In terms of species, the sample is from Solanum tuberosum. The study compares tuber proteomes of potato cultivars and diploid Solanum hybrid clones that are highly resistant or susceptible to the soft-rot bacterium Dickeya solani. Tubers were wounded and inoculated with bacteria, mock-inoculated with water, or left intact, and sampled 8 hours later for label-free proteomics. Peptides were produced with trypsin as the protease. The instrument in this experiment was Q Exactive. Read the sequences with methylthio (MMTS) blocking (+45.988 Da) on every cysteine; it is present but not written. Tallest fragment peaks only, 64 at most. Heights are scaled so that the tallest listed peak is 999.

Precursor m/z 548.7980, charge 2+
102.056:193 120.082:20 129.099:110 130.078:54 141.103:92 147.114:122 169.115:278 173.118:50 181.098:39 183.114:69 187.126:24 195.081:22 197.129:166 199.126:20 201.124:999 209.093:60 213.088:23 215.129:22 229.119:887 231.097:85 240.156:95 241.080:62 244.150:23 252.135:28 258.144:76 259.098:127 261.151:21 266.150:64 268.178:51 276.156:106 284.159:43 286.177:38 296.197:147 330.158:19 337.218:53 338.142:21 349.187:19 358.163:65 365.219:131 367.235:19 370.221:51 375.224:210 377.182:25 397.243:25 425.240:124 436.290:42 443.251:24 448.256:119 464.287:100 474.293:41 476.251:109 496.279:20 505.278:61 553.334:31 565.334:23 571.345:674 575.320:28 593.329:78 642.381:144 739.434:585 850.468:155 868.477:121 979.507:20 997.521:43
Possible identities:
* VEEPAPVVEK (0.99)
Mods: none | Precursor error: +0.2 ppm | Intensity explained: 73% | Bonds covered: 9 of 9 | Residues whose order the peaks leave open: none
Peak identities: 102.06: imm(E), 147.11: y1, 197.13: int PV, 201.12: a2, 229.12: b2, 258.14: y2-H2O, 266.15: int PAP, 276.16: y2, 286.18: y5++, 296.20: int PVV, 358.16: b3, 365.22: int PAPV, 367.24: int APVV, 370.22: y7++, 375.22: y3, 425.24: int PVVE, 464.29: int PAPVV, 474.29: y4, 553.33: y5-H2O, 571.35: y5, 593.33: int PAPVVE, 642.38: y6, 739.43: y7, 850.47: y8-H2O, 868.48: y8, 979.51: y9-H2O, 997.52: y9